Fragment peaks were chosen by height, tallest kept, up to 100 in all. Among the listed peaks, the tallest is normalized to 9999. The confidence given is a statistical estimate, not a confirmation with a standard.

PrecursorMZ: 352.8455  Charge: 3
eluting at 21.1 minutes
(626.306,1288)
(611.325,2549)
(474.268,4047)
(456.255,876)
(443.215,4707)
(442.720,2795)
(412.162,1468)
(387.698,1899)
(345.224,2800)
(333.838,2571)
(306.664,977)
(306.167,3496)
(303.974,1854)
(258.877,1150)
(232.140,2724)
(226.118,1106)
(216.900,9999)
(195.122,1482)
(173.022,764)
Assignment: GPQYHEIGR
P(correct): 0.99
Precursor error: -0.2 ppm
Explained intensity: 61%
Bond coverage: 6 of 8
Protein's organism: Danio rerio
Residues the ladder does not order: P2-Q3, G8-R9
Assignments:
ion	m/z
y7-NH3++	443.22
y4	474.27
y5++	306.17
y3	345.22
y7-H2O++	442.72
y2	232.14
y8+++	333.84
y5	611.33
y6++	387.70
int(PQ)	226.12
y4-H2O	456.26

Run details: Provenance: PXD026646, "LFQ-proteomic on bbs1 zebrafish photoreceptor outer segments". The sample derives from Danio rerio. The sample: material: photoreceptor outer segments (retina); genotype: wild type sibling; time: adult, 5 months; extract: sucrose gradient enriched outer segments. Proteins were cut into peptides with trypsin. Fragment spectra were generated by HCD and measured on Q Exactive HF.